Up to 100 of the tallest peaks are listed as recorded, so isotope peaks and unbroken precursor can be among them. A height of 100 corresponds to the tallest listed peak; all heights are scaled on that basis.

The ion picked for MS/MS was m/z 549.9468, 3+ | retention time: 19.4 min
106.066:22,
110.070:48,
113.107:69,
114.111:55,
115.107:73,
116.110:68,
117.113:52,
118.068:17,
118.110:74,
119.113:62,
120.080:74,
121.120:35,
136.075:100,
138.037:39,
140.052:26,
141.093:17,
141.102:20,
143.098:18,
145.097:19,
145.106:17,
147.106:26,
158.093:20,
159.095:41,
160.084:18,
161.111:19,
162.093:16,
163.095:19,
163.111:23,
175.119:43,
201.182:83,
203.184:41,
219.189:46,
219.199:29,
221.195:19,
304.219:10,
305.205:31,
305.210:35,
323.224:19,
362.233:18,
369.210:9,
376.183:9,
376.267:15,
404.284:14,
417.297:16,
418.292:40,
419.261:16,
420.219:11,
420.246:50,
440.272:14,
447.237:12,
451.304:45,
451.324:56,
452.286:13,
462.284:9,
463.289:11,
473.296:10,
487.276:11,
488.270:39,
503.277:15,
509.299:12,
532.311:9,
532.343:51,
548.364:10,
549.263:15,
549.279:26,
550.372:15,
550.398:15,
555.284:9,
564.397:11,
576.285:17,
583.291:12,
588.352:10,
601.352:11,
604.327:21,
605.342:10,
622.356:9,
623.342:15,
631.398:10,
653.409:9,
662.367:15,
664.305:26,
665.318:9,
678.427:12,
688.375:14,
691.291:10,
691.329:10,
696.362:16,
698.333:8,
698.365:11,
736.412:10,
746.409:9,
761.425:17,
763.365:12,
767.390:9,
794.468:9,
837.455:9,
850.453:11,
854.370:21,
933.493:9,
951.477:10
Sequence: (itraq8)-INVYYN(deam)EASGGR
Confidence: 98%
Molecular formula: C65[13C]7H110N19[15N]O24
Calculated monoisotopic mass: 1646.8207 Da
Intensity explained: 34%
Backbone bonds with an ion: 8 of 11
Observed mass: 1646.819 Da
Peak labels: [(175.119, "y1"), (447.237, "y5"), (576.285, "y6"), (691.291, "y7"), (854.370, "y8"), (418.292, "b1"), (532.343, "b2"), (631.398, "b3"), (794.468, "b4"), (158.093, "y1-17"), (136.075, "imm Y"), (113.107, "reporter ion"), (114.111, "reporter ion"), (115.107, "reporter ion"), (116.110, "reporter ion"), (117.113, "reporter ion"), (118.110, "reporter ion"), (119.113, "reporter ion"), (121.120, "reporter ion")]

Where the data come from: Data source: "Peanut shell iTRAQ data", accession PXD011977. Sample: Arachis hypogaea. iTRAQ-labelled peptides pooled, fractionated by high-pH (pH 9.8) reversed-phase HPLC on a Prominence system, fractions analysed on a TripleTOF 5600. The proteins underwent trypsin digestion. Measurements were performed with TripleTOF 5600 as the instrument.